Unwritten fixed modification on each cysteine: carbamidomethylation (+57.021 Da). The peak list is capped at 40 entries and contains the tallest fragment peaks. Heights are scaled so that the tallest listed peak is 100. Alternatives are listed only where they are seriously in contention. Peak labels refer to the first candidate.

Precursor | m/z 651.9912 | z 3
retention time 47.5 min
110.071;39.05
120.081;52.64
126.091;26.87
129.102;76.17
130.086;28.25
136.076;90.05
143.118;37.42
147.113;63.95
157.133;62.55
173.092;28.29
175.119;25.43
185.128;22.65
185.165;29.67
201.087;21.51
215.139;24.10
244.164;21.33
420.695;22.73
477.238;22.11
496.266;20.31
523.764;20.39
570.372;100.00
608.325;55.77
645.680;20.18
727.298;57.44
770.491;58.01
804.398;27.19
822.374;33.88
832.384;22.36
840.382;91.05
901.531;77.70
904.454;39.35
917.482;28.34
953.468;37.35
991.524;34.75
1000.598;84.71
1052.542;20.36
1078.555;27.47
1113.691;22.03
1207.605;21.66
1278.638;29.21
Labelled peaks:
y1 +K	147.113
y8	991.524
y8++	496.266
y9 +S	1078.555
y10 +E	1207.605
y11 +A	1278.638
b2 +AL	185.128
y1-H2O	129.102
y1-NH3	130.086
a2	157.133
int(ELSF)	477.238
imm. F	120.081
imm. Y	136.076
Plausible peptides:
* ALYDNVAESPDELSFRK	fairly high
Calculated mass: 1952.9480 Da; Precursor error: +1.9 ppm; Bonds covered: 6 of 16; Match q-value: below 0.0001
Probably co-isolated: EHSSTANIIVMSLPVARK (3+), giving y5 570.372, b7 727.298, y7 770.491, b8 840.382, y8 901.531, b9 953.468, y9 1000.598, b10 1052.542, y10 1113.691

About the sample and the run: The study's record names Homo sapiens and Mus musculus. The sample: strain: C57BL/6; material: cerebellum; genotype: Sacs knockout; extract: whole tissue lysate (8 M urea); method: Orbitrap Exploris 480. Enzyme used for proteolysis: trypsin. MS/MS fragmentation: HCD.